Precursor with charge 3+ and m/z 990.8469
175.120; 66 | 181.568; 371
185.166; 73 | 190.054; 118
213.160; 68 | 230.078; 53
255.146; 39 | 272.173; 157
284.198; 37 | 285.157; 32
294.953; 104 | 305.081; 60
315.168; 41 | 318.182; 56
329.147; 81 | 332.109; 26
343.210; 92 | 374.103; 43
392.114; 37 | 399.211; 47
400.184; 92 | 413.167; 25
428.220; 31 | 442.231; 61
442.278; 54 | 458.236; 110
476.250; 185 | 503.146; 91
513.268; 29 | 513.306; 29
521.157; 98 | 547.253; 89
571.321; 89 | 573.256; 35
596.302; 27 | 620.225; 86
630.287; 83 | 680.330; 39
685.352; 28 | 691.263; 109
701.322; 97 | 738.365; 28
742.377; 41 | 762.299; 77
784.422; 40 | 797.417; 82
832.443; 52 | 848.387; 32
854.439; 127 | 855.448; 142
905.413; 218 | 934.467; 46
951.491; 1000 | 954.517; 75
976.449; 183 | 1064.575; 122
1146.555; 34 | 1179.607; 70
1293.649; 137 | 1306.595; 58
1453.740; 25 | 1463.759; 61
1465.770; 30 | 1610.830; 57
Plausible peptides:
#1 IVNDVTAAAVSYGVFK[+42.0106]NDLPGPEEK[+42.0106]PR - high, 90%
Mods: acetylation on K16 and acetylation on K25
Chemical formula: C133H208N34O43
Error: +1.8 ppm
Matched intensity: 54%
Bond coverage: 15 of 26
From protein: Heat shock protein homolog SSE2 (SSE2, P32590)
Protein positions: 171-197
Protein's organism: Saccharomyces cerevisiae
Neutral mass: 2969.519 Da
Order not shown by the fragments: I1-V2, N3-D4, V5-A8, A9-V14, P22-E23
Fragment matches:
175.120	y_1+
185.166	a_2+
213.160	b_2+
230.078	internal ND
255.146	y_2-NH3+
272.173	y_2+
285.157	internal K[+42.0106]N
315.168	internal TAAA
318.182	internal FK[+42.0106]
329.147	internal VND
399.211	y_6++
400.184	internal K[+42.0106]ND
413.167	internal GPEE
442.231	b_4+
442.278	y_3+
476.250	y_8++
513.268	internal K[+42.0106]NDL
547.253	internal FK[+42.0106]ND
571.321	y_4+
680.330	internal PGPEEK[+42.0106]
784.422	b_8+
797.417	y_6+
854.439	y_7+
934.467	y_8-NH3+
951.491	y_8+
1064.575	y_9+
1179.607	y_10+
1293.649	y_11+
1463.759	y_12+
1610.830	y_13+

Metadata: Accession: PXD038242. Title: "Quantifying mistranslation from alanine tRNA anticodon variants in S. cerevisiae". Material from Saccharomyces cerevisiae was analysed. Experimental condition: material: cells; medium: medium lacking leucine and uracil. The protease here was trypsin. Spectra from Orbitrap Eclipse, fragmentation method HCD.